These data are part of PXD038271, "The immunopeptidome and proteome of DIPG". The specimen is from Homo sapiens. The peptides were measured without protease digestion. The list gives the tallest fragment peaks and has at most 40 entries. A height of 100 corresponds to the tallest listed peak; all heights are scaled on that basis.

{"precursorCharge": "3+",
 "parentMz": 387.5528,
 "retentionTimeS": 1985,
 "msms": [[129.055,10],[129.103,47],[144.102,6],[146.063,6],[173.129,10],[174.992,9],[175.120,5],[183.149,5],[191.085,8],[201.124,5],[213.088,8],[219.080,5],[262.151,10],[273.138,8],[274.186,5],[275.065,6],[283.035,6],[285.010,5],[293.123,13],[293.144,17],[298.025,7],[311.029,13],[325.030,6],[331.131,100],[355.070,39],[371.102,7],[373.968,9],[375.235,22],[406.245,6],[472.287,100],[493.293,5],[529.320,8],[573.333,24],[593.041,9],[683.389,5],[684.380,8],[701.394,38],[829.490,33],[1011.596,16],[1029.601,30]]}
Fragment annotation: 472.287: y4, 701.394: y6, 829.490: y7, 1029.601: y9, 573.333: y5, 375.235: y3, 1011.596: y9-H2O, 262.151: y2, 173.129: internal SL-CO, 191.085: a2, 406.245: y7-H2O²⁺, 175.120: y1, 683.389: y6-H2O, 201.124: internal SL, 219.080: b2
Peptide candidates:
#1 MSLKQTPLSR - near certain, 99%
Modifications: none
Chemical formula: C49H89N15O15S
Calculated mass: 1159.6383 Da
Share of listed intensity explained: 47%
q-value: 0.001
Stretches of unproven order: none